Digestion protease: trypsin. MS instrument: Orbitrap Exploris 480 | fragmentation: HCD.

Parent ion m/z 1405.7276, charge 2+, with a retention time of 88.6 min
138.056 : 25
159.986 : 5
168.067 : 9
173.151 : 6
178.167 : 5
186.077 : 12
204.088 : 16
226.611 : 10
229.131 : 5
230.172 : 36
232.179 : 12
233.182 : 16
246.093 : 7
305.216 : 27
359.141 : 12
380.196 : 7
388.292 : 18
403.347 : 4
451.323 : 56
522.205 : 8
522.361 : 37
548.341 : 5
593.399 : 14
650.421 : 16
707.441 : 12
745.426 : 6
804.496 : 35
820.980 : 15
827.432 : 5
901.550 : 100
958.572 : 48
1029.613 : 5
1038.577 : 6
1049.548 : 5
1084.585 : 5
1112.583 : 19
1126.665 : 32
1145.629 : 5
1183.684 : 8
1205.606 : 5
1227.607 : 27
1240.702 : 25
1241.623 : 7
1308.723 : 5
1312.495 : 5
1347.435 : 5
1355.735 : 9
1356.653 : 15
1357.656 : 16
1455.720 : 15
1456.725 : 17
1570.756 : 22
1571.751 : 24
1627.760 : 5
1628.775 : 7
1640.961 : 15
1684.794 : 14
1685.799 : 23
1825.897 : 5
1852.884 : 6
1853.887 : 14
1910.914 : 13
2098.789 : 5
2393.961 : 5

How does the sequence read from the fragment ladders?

The 2+ precursor ion, m/z 1405.7276, has neutral mass 2809.441 Da.

y ladder from the C-terminus, baseline water + proton = 19.018:
y1 451.323: +432.305 = K(+304.21)
y2 522.361: +71.038 = A
y3 593.399: +71.038 = A
y4 650.421: +57.022 = G
y5 707.441: +57.020 = G
y6 804.496: +97.055 = P
y7 901.550: +97.054 = P
y8 958.572: +57.022 = G
y9 1029.613: +71.041 = A
y10 1126.665: +97.052 = P
y11 1183.684: +57.019 = G
y12 1240.702: +57.018 = G
y13 1355.735: +115.033 = D
The whole peptide (MH+) lies 1454.71 above the last y ion, matching a gap, not read here

b ions read from the N-terminal end; the starting point is a proton (1.007):
b? 359.141: +358.134 = a gap, not read here
b? 522.205: +163.064 = Y
b? 1112.583: +590.378 = a gap, not read here
b? 1227.607: +115.024 = D
b? 1356.653: +129.046 = E
b? 1455.720: +99.067 = V
b? 1570.756: +115.036 = D
b? 1627.760: +57.004 = G
b? 1684.794: +57.034 = G
b? 1852.884: +168.090 = possibly A + P

Combined: <gap 358.134>Y<gap 590.378>DEVDGGPAGPPGGAAK[+304.2071]. These steps give only the mass of each gap.

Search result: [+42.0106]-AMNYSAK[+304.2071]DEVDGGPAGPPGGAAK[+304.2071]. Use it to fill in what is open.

- [+42.0106]-AMN: calculated 358.131, observed 358.134
- SAK[+304.2071]: calculated 590.371, observed 590.378
Calculated mass 2809.420 Da; observed 2809.441 Da.

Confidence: 99%
Interpreted peaks:
* 901.55 = y7
* 451.32 = y1
* 958.57 = y8
* 522.36 = y2
* 804.50 = y6
* 1126.67 = y10
* 305.22 = whole tag
* 1227.61 = b8
* 1240.70 = y12
* 1571.75 = b11 iso1
* 1685.80 = b13 iso1
* 1570.76 = b11
* 1112.58 = b7
* 1456.73 = b10 iso1
* 650.42 = y4
* 1357.66 = b9 iso1
* 1455.72 = b10
* 1356.65 = b9
* 593.40 = y3
* 1684.79 = b13
* 707.44 = y5
* 359.14 = b3
* 1355.74 = y13
* 1183.68 = y11
* 522.21 = b4
* 1628.78 = b12 iso1
* 246.09 = int. MN
* 380.20 = int. PPGGA
* 1852.88 = b15
* 1084.59 = a7
* 548.34 = int. K[+304.2071]D
* 1627.76 = b12
* 1029.61 = y9